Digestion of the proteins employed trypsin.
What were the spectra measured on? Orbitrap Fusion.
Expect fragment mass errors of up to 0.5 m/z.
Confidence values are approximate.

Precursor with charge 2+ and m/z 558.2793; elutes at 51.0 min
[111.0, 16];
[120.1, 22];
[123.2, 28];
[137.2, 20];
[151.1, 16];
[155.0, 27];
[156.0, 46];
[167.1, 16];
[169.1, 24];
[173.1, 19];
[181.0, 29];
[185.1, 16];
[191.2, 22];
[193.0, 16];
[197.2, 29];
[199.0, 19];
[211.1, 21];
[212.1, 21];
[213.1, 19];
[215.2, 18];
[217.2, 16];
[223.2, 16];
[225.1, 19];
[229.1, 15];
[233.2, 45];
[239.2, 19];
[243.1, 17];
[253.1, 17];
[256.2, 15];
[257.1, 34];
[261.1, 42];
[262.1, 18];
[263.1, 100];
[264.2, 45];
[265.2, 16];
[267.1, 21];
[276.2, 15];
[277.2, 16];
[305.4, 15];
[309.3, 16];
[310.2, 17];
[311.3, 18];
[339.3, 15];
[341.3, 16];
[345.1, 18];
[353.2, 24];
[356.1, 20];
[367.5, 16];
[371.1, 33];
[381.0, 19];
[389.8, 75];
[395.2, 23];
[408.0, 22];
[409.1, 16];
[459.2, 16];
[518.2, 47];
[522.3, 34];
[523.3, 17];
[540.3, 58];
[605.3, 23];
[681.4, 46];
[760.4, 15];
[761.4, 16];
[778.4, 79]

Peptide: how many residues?
Peptide length = 9 residues.

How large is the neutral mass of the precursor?
First m/z − 1.00728, then × 2: 1114.544 Da.

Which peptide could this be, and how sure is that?
(pyro)-QIIPYFNTH
Assignment confidence: high

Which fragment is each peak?
120.1 -> imm F, 156.0 -> y1, 197.2 -> a2, 225.1 -> b2, 257.1 -> y2, 310.2 -> a3, 341.3 -> y5(2+), 371.1 -> y3, 389.8 -> y6(2+), 518.2 -> y4, 681.4 -> y5, 760.4 -> y6-18, 761.4 -> y6-17, 778.4 -> y6

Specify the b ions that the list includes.
b2.